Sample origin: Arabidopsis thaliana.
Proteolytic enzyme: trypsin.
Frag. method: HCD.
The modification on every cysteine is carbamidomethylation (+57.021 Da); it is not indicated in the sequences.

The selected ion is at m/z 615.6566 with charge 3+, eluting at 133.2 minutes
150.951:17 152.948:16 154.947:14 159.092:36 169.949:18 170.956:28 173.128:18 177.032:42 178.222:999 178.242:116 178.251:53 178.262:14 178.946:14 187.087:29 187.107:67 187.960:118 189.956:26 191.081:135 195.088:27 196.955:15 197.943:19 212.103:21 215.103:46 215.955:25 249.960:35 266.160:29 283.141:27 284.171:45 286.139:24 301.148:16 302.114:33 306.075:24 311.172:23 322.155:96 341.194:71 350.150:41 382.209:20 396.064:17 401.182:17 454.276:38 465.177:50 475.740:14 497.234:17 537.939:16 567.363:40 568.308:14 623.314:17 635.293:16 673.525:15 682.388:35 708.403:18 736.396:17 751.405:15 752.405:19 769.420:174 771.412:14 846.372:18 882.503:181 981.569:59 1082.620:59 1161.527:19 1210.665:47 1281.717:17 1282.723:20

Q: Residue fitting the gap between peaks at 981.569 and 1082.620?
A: The difference is 101.051, which corresponds to threonine (T), residue mass 101.048.

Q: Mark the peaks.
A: imm W at 159.092; y2-H2O at 266.160; y2 at 284.171; int DVA at 286.139; int AGAT at 301.148; a2 at 322.155; y3 at 341.194; b2 at 350.150; int WDV at 401.182; y4 at 454.276; b3 at 465.177; y5 at 567.363; y6 at 682.388; y7-H2O at 751.405; y7 at 769.420; b8-H2O at 846.372; y8 at 882.503; y9 at 981.569; y10 at 1082.620; y13 at 1281.717; y13 13C at 1282.723

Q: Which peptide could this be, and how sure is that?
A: YWDVAGATVISDLLGHK [confident]

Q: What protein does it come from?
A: Protein SLOW WALKER 1 (SWA1, O82266), residues 162 to 178; the same sequence is also encoded elsewhere (other genes: 2).